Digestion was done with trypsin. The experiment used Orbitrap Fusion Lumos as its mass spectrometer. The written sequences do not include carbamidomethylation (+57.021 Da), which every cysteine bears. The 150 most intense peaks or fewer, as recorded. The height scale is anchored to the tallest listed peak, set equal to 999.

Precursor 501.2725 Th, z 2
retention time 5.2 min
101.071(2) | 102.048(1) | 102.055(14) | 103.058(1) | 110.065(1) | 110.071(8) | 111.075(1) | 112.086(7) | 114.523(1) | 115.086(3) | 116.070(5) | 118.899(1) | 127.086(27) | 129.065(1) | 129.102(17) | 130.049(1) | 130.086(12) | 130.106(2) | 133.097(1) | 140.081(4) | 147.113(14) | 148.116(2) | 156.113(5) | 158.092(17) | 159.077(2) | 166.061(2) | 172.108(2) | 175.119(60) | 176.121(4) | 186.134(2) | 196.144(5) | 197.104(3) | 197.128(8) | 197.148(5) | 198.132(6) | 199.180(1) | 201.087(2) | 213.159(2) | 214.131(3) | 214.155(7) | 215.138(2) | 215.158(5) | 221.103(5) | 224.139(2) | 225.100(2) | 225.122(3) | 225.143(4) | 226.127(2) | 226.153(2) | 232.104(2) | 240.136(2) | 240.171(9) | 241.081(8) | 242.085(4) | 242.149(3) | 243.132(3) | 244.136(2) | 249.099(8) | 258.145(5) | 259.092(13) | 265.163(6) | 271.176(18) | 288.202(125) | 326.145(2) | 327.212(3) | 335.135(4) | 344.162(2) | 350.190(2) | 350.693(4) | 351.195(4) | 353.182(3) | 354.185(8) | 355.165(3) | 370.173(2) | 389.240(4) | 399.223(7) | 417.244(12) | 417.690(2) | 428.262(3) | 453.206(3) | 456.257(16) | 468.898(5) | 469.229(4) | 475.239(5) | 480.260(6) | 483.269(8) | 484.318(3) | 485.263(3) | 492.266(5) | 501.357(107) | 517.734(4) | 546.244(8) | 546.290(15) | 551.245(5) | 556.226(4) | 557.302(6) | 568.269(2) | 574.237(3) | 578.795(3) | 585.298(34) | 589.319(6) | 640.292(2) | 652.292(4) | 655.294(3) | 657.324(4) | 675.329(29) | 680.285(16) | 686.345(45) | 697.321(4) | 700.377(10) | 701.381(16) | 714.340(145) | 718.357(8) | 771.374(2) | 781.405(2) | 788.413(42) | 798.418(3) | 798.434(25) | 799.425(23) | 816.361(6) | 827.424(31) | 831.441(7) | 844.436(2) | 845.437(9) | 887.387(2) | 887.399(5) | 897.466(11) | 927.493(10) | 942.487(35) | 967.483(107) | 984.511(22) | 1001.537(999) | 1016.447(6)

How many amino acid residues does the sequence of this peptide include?
Residues: 8.

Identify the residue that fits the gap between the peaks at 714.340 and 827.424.
The residue matching the gap of 113.084 is leucine or isoleucine (L/I), residue mass 113.084.

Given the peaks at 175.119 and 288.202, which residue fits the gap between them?
The two peaks differ by 113.083; this matches leucine or isoleucine (L/I), residue mass 113.084.

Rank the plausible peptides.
{"GRLEEELR": 0.99}

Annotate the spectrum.
  102.055 imm. E
  103.058 imm. E 13C
  112.086 imm. R-NH3
  158.092 y1-NH3
  175.119 y1
  176.121 y1 13C
  186.134 a2
  197.104 b2-NH3
  214.131 b2
  271.176 y2-NH3
  288.202 y2
  327.212 b3
  417.244 y3
  428.262 a4
  456.257 b4
  492.266 parent-H2O++
  546.290 y4
  557.302 a5
  568.269 b5-NH3
  585.298 b5
  657.324 y5-H2O
  675.329 y5
  686.345 a6
  714.340 b6
  788.413 y6
  799.425 a7
  827.424 b7
  927.493 y7-NH3
  1001.537 parent

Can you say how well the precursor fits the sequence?
The error is +0.3 ppm relative to the theoretical m/z of 501.2724.

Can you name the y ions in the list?
y1, y2, y3, y4, y5 and y6.

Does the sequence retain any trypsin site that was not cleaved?
1; cleavage was missed after R2.